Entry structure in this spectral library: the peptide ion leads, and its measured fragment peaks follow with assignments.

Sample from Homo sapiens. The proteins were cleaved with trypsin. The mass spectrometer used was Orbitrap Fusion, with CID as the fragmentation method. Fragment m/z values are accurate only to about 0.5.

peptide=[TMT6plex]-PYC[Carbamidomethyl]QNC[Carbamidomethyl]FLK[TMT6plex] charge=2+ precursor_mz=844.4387
376.3; 0.37 y1
489.3; 0.11 y2
490.3; 0.17 b2
636.3; 0.12 y3
650.4; 0.16 b3
712.8; 0.10
736.2; 0.14
761.6; 0.12
767.0; 0.20
778.3; 0.14 b4
784.7; 0.11
785.9; 0.18
787.1; 0.09
790.4; 0.22
795.4; 0.11
796.6; 0.21 y4
798.8; 0.25
802.3; 0.09
803.5; 0.13
805.4; 0.10
806.3; 0.10
808.9; 0.22
809.9; 0.24
811.6; 0.11
812.3; 0.21
813.2; 0.12
814.3; 0.33
815.6; 0.19
817.5; 0.17
819.8; 0.55
820.5; 0.18
821.5; 0.21
822.6; 0.30
823.6; 0.28
824.7; 0.63
826.6; 0.14
827.8; 0.30
829.0; 0.19
830.5; 0.31
832.1; 0.21
833.6; 0.10
834.7; 0.11
835.8; 0.50 precursor-H2O(2+)
851.2; 0.10
854.4; 0.10
869.4; 0.12
874.7; 0.11
879.2; 0.14
881.7; 0.10
883.0; 0.15
884.8; 0.23
890.5; 0.19
892.0; 0.17
893.5; 0.13 y5-NH3
899.1; 0.18
900.8; 0.12
901.7; 0.12
904.6; 0.11
906.5; 0.10
910.5; 0.35 y5
911.1; 0.12
920.9; 0.10
924.0; 0.19
925.8; 0.13
927.6; 0.11
928.8; 0.09
931.8; 0.12
932.6; 0.12
940.6; 0.16
941.4; 0.09
946.1; 0.16
958.6; 0.12
964.3; 0.10
968.5; 0.11
972.4; 0.09
979.3; 0.10
984.3; 0.11
985.5; 0.15
1016.1; 0.16
1017.1; 0.09
1021.6; 0.09 y6-NH3
1023.4; 0.09
1038.6; 0.18 y6
1052.2; 0.14
1073.5; 0.19
1076.4; 0.12
1077.5; 0.11
1098.1; 0.12
1198.6; 0.28 y7
1199.5; 0.25
1312.6; 0.44 b8
1313.5; 0.09 b8 13C
1330.6; 0.09
1458.7; 0.39
1515.7; 0.10
1529.8; 0.09
1530.8; 0.21
1531.7; 0.25
1532.7; 1.00
1533.7; 0.37
Conf.: 99%

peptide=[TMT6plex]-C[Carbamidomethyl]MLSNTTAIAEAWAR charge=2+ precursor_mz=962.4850
362.1; 0.14 a1
390.2; 0.29 b1
503.2; 0.43 y4
521.2; 0.38 b2
545.8; 0.21
634.3; 0.40 b3
703.3; 0.34 y6
721.3; 0.19 b4
816.3; 0.27 y7
835.4; 0.23 b5
867.1; 0.13
878.4; 0.17
887.6; 0.31 y8
892.0; 0.16
915.6; 0.28
918.0; 0.13
920.8; 0.19
922.7; 0.14
923.8; 0.12
927.3; 0.13
931.4; 0.18
934.9; 0.13
935.8; 0.13
936.5; 0.21 b6
939.6; 0.20
940.4; 0.56
941.1; 0.17
942.2; 0.31
944.5; 0.25
945.7; 0.22
946.6; 0.17
947.8; 0.35
949.3; 0.25
950.9; 0.17
953.6; 0.54 precursor-H2O(2+)
973.1; 0.23
976.2; 0.27
981.2; 0.13
985.1; 0.25
988.5; 0.31 y9
989.7; 0.31
994.5; 0.18
1002.6; 0.13
1003.4; 0.18
1008.5; 0.14
1011.7; 0.14
1014.2; 0.20
1019.8; 0.19
1020.9; 0.15
1022.4; 0.15
1036.9; 0.16
1037.5; 0.23 b7
1038.4; 0.29
1046.2; 0.15
1047.0; 0.13
1053.7; 0.28
1071.5; 0.13 y10-H2O
1072.3; 0.12
1073.5; 0.13
1078.4; 0.12
1080.4; 0.18
1081.4; 0.13
1083.8; 0.14
1084.6; 0.22
1086.1; 0.16
1087.9; 0.18
1089.5; 0.28 y10
1090.5; 0.21 y10 13C
1091.5; 0.19
1092.4; 0.31
1093.5; 0.17
1094.7; 0.21
1097.8; 0.15
1098.8; 0.27
1106.6; 0.17
1108.4; 0.68 b8
1113.5; 0.16
1124.6; 0.13
1135.4; 0.17
1154.0; 0.12
1168.7; 0.15
1180.7; 0.12
1203.5; 0.29 y11 or b9-H2O
1204.7; 0.22
1215.7; 0.13
1220.5; 0.12
1221.5; 0.54 b9
1290.5; 1.00 y12
1291.5; 0.16 y12 13C
1292.6; 0.29 b10
1403.7; 0.60 y13
1404.6; 0.16
1421.6; 0.52 b11
1492.7; 0.17 b12
1534.7; 0.61 y14
1694.7; 0.21
1766.7; 0.29
1767.8; 0.17
1768.7; 0.23
1769.6; 0.23
Conf.: 99%

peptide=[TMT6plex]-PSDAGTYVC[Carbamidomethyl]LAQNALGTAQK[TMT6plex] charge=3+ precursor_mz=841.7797
314.1; 0.03
329.2; 0.04
376.2; 0.31 y1
385.2; 0.03
473.2; 0.03
486.3; 0.03 y2-H2O
487.2; 0.05 y2-NH3
498.2; 0.04
504.3; 0.49 y2
505.3; 0.12 y2 13C
511.1; 0.06
525.2; 0.03
529.2; 0.09 b3
545.5; 0.04
575.3; 0.34 y3
576.3; 0.08 y3 13C
590.6; 0.06
591.3; 0.03
600.3; 0.04 b4
601.7; 0.08
602.3; 0.04
616.0; 0.03 y10(2+)
641.2; 0.08
647.6; 0.09 b10(2+)
658.3; 0.06 y4-H2O
659.3; 0.03 y4-H2O 13C
676.4; 0.22 y4
677.3; 0.06 y4 13C
683.1; 0.18 b11(2+)
684.0; 0.05
715.4; 0.24 y5-H2O
716.5; 0.08 y5-H2O 13C
733.4; 0.60 y5
734.4; 0.20 y5 13C
735.4; 0.04
743.3; 0.04
757.2; 0.03
758.3; 0.08 b6
794.4; 0.03
795.5; 0.08
804.1; 0.28 b13(2+)
804.8; 0.03
821.4; 0.06
827.1; 0.03
828.5; 0.15 y6-H2O
830.1; 0.61
831.0; 0.11
833.0; 0.03
835.9; 0.06
839.5; 0.06 b14(2+)
846.5; 0.18 y6
847.5; 0.07 y6 13C
857.1; 0.03
886.2; 0.03
887.2; 0.09
887.9; 0.05
895.8; 0.21
896.4; 0.54 b15(2+)
899.5; 0.05 y7-H2O
900.4; 0.03 y7-H2O 13C
915.9; 0.10 b16-H2O(2+) or b16-NH3(2+)
917.4; 0.07 y7
918.5; 0.03 y7 13C
921.4; 0.13 b7
922.5; 0.05 b7 13C
924.6; 0.32 b16(2+)
925.6; 0.04
961.2; 0.03
966.2; 0.14 b17-H2O(2+)
967.0; 0.03
975.2; 0.42 b17(2+)
992.7; 0.03
993.5; 0.04
1001.7; 1.00 b18-H2O(2+)
1002.5; 0.23
1010.6; 0.14 b18(2+)
1011.5; 0.03
1013.5; 0.03 y8-H2O
1020.5; 0.26 b8
1021.4; 0.15 b8 13C
1031.5; 0.05 y8
1065.7; 0.16 b19-H2O(2+)
1066.4; 0.03
1074.8; 0.14 b19(2+)
1119.4; 0.04
1149.4; 0.03
1158.5; 0.03
1180.5; 0.10 b9
1181.5; 0.07 b9 13C
1293.5; 0.17 b10
1294.5; 0.14 b10 13C
1353.6; 0.06
1354.6; 0.21
1355.6; 0.05
1364.6; 0.14 b11
1365.6; 0.13 b11 13C
1387.7; 0.03
1492.6; 0.05 b12
1493.6; 0.07
1678.7; 0.04
Conf.: 99%